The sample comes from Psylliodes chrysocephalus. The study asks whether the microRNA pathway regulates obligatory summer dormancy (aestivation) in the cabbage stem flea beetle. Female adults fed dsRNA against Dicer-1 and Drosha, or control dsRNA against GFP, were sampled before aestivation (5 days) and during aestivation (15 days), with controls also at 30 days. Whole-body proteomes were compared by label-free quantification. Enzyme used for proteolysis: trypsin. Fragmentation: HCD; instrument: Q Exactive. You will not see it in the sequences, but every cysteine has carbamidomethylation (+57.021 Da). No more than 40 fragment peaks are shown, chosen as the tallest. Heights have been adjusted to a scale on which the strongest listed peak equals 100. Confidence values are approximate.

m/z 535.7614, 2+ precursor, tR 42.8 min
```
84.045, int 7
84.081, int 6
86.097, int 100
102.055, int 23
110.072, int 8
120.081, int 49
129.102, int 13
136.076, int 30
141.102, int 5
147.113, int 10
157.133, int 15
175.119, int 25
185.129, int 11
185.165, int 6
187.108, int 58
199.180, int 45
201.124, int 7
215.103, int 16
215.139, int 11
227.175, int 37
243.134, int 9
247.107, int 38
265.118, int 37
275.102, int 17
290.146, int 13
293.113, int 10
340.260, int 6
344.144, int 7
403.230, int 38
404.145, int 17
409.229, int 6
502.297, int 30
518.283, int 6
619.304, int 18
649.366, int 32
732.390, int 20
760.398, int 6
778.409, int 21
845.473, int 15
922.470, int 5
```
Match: EYEFVLDR
Probability correct: 99%
PTMs: none
Formula: C49H71N11O16
Explained intensity: 54%
Bonds covered: 6 of 7
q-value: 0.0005
From protein: 28S ribosomal protein S22, mitochondrial (PSYICH_LOCUS5914, A0A9P0CQP9)
Residues: 207-214
Organism: Psylliodes chrysocephalus
Peak labels:
ion	m/z
imm E-H2O	84.045
imm L/I	86.097
a1	102.055
imm F	120.081
imm Y	136.076
y1	175.119
a2	265.118
b2-H2O	275.102
y2	290.146
b2	293.113
y3	403.230
b3-H2O	404.145
y4	502.297
y5	649.366
y6-H2O	760.398
y6	778.409